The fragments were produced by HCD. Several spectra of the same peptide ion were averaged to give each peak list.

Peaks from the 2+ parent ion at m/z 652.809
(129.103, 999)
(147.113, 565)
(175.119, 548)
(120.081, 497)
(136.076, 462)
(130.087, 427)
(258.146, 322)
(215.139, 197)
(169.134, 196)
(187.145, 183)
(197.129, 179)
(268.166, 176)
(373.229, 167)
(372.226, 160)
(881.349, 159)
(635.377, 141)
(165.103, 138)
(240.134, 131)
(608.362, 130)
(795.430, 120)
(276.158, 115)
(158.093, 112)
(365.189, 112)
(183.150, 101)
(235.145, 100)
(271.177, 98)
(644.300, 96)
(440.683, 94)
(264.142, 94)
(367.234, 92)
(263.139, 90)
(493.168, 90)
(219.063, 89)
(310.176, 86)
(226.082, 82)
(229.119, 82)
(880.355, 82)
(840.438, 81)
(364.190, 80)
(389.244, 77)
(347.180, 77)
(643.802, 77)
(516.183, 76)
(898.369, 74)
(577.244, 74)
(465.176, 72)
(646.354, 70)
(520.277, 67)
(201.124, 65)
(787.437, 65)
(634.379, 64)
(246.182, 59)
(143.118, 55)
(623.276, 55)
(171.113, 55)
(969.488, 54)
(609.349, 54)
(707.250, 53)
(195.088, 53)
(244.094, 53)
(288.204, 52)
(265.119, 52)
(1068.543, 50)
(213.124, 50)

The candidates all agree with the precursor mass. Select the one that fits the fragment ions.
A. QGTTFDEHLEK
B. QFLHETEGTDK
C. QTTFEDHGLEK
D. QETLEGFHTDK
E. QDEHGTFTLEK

(E)
Matched b and y ions: 3 for A, 1 for B, 3 for C, 1 for D and 5 for E.

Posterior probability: 0.99
What each peak is:
147.113 → y1
276.158 → y2
389.244 → y3
795.430 → y7
244.094 → b2
129.103 → y1-18
130.087 → y1-17
258.146 → y2-18
310.176 → y5-18^2+
226.082 → b2-18
493.168 → b4-17
898.369 → b8-18
643.802 → prec-18^2+
644.300 → prec-17^2+
120.081 → imm F